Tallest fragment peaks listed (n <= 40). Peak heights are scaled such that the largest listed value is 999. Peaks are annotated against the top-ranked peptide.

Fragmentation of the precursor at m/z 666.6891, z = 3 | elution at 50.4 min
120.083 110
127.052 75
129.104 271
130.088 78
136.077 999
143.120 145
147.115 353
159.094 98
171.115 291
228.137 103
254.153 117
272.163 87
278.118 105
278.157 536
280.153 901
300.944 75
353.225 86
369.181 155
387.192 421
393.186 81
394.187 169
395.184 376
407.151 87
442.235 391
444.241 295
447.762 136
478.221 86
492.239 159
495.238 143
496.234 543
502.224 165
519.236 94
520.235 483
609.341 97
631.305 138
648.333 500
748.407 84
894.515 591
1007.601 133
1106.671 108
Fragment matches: {"y1 +K": 147.12, "y8": 894.52, "y8++": 447.76, "y9 +I": 1007.60, "y10 +V": 1106.67, "y17+++": 609.34, "y1-H2O": 129.10, "y1-NH3": 130.09, "immonium Y": 136.08}
Peptide: GDYNGGTVQVIPHITDAIK
P(correct): 0.60

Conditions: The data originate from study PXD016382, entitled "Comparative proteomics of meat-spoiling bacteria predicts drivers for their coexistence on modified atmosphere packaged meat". The proteins underwent trypsin digestion. Data were collected with HCD fragmentation on Q Exactive HF-X.